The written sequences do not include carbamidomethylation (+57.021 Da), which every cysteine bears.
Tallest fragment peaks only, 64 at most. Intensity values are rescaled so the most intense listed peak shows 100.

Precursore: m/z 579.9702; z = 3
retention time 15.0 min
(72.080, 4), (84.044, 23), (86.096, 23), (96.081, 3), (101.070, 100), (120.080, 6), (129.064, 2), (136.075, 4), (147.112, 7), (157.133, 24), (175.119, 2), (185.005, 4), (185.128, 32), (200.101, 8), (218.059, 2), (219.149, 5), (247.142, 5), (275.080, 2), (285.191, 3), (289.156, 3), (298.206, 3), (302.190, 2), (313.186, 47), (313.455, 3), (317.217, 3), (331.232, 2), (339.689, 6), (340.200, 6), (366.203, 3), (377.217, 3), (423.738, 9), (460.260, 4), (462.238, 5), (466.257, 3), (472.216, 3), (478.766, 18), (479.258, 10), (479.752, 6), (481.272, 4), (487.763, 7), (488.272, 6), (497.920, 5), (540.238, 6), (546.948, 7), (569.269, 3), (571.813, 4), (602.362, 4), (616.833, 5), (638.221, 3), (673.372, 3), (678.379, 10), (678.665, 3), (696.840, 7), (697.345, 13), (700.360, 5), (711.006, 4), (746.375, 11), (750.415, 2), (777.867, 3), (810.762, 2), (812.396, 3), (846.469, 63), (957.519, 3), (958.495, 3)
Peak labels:
175.119: y1 +R
616.833: y12^2+
696.840: y13^2+ +C
746.375: y14^2+ +V
497.920: y14^3+
247.142: b2 +VF
219.149: a2
72.080: Imm-V
84.044: Imm-Q-17
101.070: Imm-Q
120.080: Imm-F
Interpretation: VFVCGGVTTATDVQKR (0.90)
Modifications: only the fixed ones
Formula: C74H124N22O24S
Intensity explained: 29%
Cleavages seen: 4 of 15
Neutral mass: 1736.889 Da
Stretches of unproven order: V1-F2, G5-K15
Probably mixed in: LAQPAPYSAIK, charge 2, m/z 579.83; its peaks: y1 147.112, b2 185.128, b3 313.186, y3 331.232, b5 481.272, y6 678.379, y8 846.469

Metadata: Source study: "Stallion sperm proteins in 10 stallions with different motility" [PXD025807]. In terms of species, the sample is from Equus caballus. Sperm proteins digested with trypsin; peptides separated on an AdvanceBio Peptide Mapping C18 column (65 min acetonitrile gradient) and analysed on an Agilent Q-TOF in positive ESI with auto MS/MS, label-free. Recorded for this sample: material: spermatozoa; method: reversed-phase UHPLC, positive ESI, Q-TOF, auto MS/MS, label-free. Enzyme used for proteolysis: trypsin. Spectra were acquired by CID fragmentation.